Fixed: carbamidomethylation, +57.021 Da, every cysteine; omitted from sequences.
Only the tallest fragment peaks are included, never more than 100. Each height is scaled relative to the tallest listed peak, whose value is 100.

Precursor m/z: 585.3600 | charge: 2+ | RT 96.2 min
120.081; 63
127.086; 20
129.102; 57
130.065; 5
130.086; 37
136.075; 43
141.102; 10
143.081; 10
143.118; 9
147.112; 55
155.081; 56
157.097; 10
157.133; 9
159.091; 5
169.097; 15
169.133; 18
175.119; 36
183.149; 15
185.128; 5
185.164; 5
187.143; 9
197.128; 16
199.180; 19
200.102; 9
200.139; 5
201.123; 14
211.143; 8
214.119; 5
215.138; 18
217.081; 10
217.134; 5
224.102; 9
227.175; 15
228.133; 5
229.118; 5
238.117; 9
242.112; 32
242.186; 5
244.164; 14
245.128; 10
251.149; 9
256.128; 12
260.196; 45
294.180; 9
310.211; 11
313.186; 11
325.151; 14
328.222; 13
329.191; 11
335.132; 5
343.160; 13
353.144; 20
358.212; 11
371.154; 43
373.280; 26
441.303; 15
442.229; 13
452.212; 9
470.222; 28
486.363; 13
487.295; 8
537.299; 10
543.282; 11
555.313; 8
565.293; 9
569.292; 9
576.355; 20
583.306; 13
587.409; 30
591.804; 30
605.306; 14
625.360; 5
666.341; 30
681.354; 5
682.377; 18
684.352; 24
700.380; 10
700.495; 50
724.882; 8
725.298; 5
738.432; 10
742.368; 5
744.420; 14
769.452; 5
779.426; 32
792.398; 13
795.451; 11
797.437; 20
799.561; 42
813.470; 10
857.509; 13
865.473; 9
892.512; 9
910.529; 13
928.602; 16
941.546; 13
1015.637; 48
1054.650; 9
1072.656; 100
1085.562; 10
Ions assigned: {"147.112": "y(1) +K", "260.196": "y(2) +L", "373.280": "y(3) +L", "486.363": "y(4) +L", "587.409": "y(5) +T", "700.495": "y(6) +L", "799.561": "y(7) +V", "928.602": "y(8) +E", "1015.637": "y(9) +S", "1072.656": "y(10) +G", "155.081": "b(2) +PG", "242.112": "b(3) +S", "371.154": "b(4) +E", "470.222": "b(5) +V", "583.306": "b(6) +L", "684.352": "b(7) +T", "797.437": "b(8) +L", "910.529": "b(9) +L", "129.102": "y(1)-H2O", "130.086": "y(1)-NH3", "242.186": "y(2)-H2O", "1054.650": "y(10)-H2O", "224.102": "b(3)-H2O", "353.144": "b(4)-H2O", "452.212": "b(5)-H2O", "565.293": "b(6)-H2O", "666.341": "b(7)-H2O", "779.426": "b(8)-H2O", "892.512": "b(9)-H2O", "127.086": "a(2)", "214.119": "a(3)", "343.160": "a(4)", "442.229": "a(5)", "555.313": "a(6)", "576.355": "p-H2O++", "187.143": "LT-CO internal", "197.128": "LT-H2O internal", "199.180": "LL-CO internal", "201.123": "EV-CO internal", "215.138": "LT internal", "217.081": "SE internal", "227.175": "LL internal", "229.118": "EV internal", "310.211": "LTL-H2O internal", "328.222": "LTL internal", "441.303": "LTLL internal"}
Match: PGSEVLTLLLK [99%]
Modified residues: none
Theoretical neutral mass: 1168.7067 Da
Error: -1.1 ppm
Intensity explained: 63%
Protein match: Telomere-associated protein RIF1 (RIF1, Q5UIP0)
Taxon: Homo sapiens
Observed mass: 1168.705 Da
Order not fixed by the main ion series: none

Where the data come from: Material from Homo sapiens was analysed. Recorded for this sample: run type: fraction series; strain: HEK293; material: cells; dose: 1 mg peptide; fraction: 04. The digesting enzyme was trypsin. Fragmentation technique: HCD.